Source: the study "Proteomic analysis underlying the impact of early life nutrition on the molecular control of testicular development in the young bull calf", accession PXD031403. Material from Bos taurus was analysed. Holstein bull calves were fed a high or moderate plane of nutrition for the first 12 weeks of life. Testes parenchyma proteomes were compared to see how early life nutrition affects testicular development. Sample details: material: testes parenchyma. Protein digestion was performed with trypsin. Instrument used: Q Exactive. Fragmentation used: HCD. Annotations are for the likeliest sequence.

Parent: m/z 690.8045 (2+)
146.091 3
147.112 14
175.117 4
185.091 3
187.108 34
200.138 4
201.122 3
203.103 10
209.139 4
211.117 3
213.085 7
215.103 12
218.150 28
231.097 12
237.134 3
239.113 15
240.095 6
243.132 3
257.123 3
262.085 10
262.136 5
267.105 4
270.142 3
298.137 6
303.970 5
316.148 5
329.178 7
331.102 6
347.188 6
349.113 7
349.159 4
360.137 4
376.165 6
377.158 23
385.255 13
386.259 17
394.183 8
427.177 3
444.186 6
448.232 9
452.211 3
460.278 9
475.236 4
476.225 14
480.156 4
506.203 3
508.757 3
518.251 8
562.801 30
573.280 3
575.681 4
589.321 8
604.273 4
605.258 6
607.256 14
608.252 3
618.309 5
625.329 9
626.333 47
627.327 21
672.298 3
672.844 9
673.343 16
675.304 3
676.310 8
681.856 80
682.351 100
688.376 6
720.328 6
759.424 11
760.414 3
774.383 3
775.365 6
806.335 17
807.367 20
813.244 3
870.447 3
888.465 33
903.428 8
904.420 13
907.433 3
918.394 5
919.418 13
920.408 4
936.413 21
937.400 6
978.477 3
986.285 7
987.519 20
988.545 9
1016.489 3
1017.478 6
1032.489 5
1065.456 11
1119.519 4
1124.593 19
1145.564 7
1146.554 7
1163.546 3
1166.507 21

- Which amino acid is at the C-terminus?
  Lysine, written K.

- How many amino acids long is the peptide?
  12 residues long.

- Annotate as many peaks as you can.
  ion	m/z
y1 +K	147.112
y2 +D	262.136
y4 +ED	506.203
y5 +T	607.256
y6 +I	720.328
y7 +S	807.367
y8 +E	936.413
y9 +E	1065.456
y10 +T	1166.507
b2 +DV	215.103
b3 +T	316.148
y3-NH3	360.137
y8-H2O	918.394
b3-H2O	298.137
b4-H2O	427.177
a2	187.108

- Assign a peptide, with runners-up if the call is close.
  DVTEESITEDDK
Confidence: near certain, 99%
Also possible: none found

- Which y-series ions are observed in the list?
  y1, y2, y4, y5, y6, y7, y8, y9 and y10.